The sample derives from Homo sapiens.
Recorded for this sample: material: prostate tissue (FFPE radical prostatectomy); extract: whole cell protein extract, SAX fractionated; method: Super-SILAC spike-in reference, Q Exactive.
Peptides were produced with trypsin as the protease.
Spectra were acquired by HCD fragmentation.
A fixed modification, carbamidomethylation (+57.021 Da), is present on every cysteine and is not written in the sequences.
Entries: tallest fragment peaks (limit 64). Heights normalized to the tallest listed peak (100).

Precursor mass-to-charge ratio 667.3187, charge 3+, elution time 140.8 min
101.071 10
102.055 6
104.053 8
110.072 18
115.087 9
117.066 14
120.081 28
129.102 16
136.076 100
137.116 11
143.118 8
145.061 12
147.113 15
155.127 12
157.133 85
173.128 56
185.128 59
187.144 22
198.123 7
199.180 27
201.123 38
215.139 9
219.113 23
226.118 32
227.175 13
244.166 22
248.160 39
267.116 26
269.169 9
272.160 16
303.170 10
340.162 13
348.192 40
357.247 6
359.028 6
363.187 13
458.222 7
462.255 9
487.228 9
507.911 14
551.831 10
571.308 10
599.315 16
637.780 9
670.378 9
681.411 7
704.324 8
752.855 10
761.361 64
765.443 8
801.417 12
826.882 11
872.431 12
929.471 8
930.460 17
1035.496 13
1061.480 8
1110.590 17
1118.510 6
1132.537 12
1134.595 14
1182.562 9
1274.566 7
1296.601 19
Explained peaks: {"y1+ +K": 147.113, "y2+ +T": 248.160, "y3+ +D": 363.187, "y4+ +V": 462.255, "y5+ +H": 599.315, "y7+ +CI": 872.431, "y8+ +Y": 1035.496, "y9+ +F": 1182.562, "y10+ +N": 1296.601, "y12++ +PQ": 761.361, "y13++ +M": 826.882, "b2+ +AI": 185.128, "b3+ +Y": 348.192, "y1-H2O+": 129.102, "y11-NH3++": 704.324, "y12-NH3++": 752.855, "a2+": 157.133, "internal PQ-CO": 198.123, "internal PQ": 226.118, "internal PQN": 340.162, "internal PQNF": 487.228, "immonium Q": 101.071, "immonium M": 104.053, "immonium H": 110.072, "immonium F": 120.081, "immonium Y": 136.076}
Matches:
1. AIYMPQNFYCIHVDTK | 99%
Modified residues: only the fixed ones
Mass error: +0.5 ppm
Explained intensity: 56%
Protein: Beta-1,3-galactosyl-O-glycosyl-glycoprotein beta-1,6-N-acetylglucosaminyltransferase (GCNT1, Q02742)
Order not fixed by the main ion series: A1-I2, P5-Q6, C10-I11